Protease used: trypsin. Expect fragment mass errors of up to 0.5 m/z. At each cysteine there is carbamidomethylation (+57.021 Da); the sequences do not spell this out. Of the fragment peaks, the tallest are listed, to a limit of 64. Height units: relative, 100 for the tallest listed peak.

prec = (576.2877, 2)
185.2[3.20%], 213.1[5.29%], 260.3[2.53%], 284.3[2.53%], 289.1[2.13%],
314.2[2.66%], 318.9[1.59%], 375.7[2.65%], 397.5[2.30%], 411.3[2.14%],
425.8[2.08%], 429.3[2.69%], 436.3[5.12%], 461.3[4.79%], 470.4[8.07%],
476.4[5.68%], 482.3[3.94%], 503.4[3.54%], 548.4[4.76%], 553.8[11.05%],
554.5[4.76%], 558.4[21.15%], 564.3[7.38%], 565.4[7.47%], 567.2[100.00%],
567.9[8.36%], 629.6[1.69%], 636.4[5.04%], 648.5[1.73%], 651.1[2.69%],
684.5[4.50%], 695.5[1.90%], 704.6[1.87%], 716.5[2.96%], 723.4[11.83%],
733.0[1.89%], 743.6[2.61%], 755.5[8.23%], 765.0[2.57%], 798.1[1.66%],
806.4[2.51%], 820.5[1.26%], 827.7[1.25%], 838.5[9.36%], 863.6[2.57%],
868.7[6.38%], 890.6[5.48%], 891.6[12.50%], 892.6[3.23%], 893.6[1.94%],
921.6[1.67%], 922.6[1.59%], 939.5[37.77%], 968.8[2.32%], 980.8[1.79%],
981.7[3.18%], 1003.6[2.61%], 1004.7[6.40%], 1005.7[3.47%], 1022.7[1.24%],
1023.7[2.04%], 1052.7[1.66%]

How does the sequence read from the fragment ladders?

Precursor neutral mass is 1150.561 Da (m/z 576.2877, charge state 2+).

y ladder from the C-terminus, baseline water + proton = 19.018:
y2 289.1: +270.1 = maybe N + R; order not shown
y3 436.3: +147.2 = F
y4 565.4: +129.1 = E
y5 636.4: +71.0 = A
y6 723.4: +87.0 = S
y7 838.5: +115.1 = D
y8 939.5: +101.0 = T
Beyond the last y ion, up to the whole peptide (MH+): 212.1 = maybe D + P, or L/I + V; order not shown

b ladder, read from the N-terminal end, beginning with a proton (1.007):
b2 213.1: +212.1 = maybe D + P, or L/I + V; order not shown
b3 314.2: +101.1 = T
b4 429.3: +115.1 = D
b? 716.5: +287.2 = maybe M + R, or T + W; order not shown
b? 863.6: +147.1 = F
What is left from the last b ion to MH+ less water: 270.0 = maybe N + R; order not shown

The steps fix [212.1]TDSAEF[270.1], where a mass stands for residues that they leave open.

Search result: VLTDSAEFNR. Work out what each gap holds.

- VL: calculated 212.152, observed 212.1
- NR: calculated 270.144, observed 270.1
Total: 1150.562 Da calculated, 1150.561 Da from the precursor.

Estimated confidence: firm, 99%
Labelled peaks:
185.2  a2
213.1  b2
289.1  y2
314.2  b3
411.3  b4-H2O
429.3  b4
436.3  y3
470.4  y8++
548.4  y4-NH3
565.4  y4
567.2  p-H2O++
636.4  y5
716.5  b7
723.4  y6
838.5  y7
863.6  b8
939.5  y8